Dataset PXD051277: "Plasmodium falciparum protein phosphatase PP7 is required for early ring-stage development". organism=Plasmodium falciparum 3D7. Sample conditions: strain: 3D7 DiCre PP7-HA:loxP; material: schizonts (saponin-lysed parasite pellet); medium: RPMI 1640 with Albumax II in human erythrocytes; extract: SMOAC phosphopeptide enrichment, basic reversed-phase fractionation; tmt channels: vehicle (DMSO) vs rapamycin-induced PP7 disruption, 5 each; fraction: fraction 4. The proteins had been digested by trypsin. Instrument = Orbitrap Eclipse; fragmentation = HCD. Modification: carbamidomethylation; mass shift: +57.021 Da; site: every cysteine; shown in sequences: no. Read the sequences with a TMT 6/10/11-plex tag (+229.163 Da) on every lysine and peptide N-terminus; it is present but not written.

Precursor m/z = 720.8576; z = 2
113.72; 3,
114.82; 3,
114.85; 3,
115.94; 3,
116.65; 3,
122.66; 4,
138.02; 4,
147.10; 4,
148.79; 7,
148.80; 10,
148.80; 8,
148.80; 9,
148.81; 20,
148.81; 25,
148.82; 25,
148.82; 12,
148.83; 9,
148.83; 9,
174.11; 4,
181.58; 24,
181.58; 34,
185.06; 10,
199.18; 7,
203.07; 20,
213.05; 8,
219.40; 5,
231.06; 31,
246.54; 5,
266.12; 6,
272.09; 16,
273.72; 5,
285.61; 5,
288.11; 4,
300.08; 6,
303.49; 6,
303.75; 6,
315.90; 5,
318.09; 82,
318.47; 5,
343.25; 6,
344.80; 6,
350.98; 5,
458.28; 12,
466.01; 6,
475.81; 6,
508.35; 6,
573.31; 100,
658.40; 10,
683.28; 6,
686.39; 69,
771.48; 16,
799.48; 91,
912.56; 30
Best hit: LDDLLLIDS(+79.97)D
Estimated confidence: near certain
Molecular formula: C57[13C]4H103N11[15N]O25P; Calculated monoisotopic mass: 1439.6999 Da; Error: +0.5 ppm; Backbone bonds with an ion: 6 of 9; Source protein: CCR4-associated factor 16, putative (PF3D7_1434000, Q8ILC3); Protein's organism: Plasmodium falciparum; Precursor neutral mass: 1439.701 Da; Stretches of unproven order: I7-D10
Fragment matches: 203.07 [y2-H3PO4], 231.06 [int. DD], 318.09 [y3-H3PO4], 343.25 [b1], 458.28 [b2], 573.31 [b3], 658.40 [a4], 686.39 [b4], 771.48 [a5], 799.48 [b5], 912.56 [b6]